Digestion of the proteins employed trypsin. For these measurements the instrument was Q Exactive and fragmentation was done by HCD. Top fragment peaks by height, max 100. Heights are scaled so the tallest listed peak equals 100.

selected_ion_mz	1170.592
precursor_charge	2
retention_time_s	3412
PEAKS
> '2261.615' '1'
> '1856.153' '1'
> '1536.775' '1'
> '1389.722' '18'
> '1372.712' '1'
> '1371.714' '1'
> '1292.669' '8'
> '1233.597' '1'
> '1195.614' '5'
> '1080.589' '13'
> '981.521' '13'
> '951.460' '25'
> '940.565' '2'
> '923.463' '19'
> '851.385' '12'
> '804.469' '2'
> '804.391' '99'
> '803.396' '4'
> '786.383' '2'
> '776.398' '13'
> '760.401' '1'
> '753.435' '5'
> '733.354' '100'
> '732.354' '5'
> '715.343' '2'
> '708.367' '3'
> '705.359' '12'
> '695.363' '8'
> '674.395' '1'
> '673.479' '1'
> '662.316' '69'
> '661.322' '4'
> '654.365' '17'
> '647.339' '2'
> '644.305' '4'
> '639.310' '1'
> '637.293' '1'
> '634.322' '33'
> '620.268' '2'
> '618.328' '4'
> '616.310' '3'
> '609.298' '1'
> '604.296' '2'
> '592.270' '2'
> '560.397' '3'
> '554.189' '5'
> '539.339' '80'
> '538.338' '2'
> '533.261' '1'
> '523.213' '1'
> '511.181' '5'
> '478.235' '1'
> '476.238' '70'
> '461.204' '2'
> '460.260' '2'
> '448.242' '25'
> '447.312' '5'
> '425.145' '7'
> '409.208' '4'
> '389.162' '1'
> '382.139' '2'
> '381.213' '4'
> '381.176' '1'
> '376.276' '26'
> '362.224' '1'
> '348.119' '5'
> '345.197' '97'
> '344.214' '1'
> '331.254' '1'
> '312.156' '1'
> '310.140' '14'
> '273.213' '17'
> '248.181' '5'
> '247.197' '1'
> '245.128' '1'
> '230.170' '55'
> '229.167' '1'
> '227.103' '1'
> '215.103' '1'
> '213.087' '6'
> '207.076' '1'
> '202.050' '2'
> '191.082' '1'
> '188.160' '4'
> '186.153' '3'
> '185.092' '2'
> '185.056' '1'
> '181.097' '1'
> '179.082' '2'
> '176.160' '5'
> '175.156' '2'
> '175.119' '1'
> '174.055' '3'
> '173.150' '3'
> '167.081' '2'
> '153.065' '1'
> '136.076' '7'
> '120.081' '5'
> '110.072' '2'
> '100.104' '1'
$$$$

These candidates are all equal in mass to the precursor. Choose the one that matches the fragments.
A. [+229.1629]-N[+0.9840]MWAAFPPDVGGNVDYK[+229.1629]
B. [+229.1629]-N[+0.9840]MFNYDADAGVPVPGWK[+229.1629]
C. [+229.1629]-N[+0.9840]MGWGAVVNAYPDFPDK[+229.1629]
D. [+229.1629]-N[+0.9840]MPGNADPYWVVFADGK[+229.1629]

The answer is A, [+229.1629]-N[+0.9840]MWAAFPPDVGGNVDYK[+229.1629].

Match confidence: 0.99
What each peak is:
- imm(F), 120.081
- imm(Y), 136.076
- internal PD-CO, 185.092
- internal PD, 213.087
- internal DV, 215.103
- intact tag, 230.170
- internal FP, 245.128
- internal PPD, 310.140
- internal PDV, 312.156
- b1, 345.197
- y1, 376.276
- internal MWA, 389.162
- internal PPDV, 409.208
- a2, 448.242
- b2, 476.238
- y2, 539.339
- a3, 634.322
- b3-H2O, 644.305
- y3, 654.365
- b3, 662.316
- y11^2, 695.363
- a4, 705.359
- b4-H2O, 715.343
- b4, 733.354
- y4, 753.435
- a5, 776.398
- b5-H2O, 786.383
- b5, 804.391
- a6, 923.463
- b6, 951.460
- y7, 981.521
- y8, 1080.589
- y9, 1195.614
- y10, 1292.669
- y11-H2O, 1371.714
- y11-H2O M+1, 1372.712
- y11, 1389.722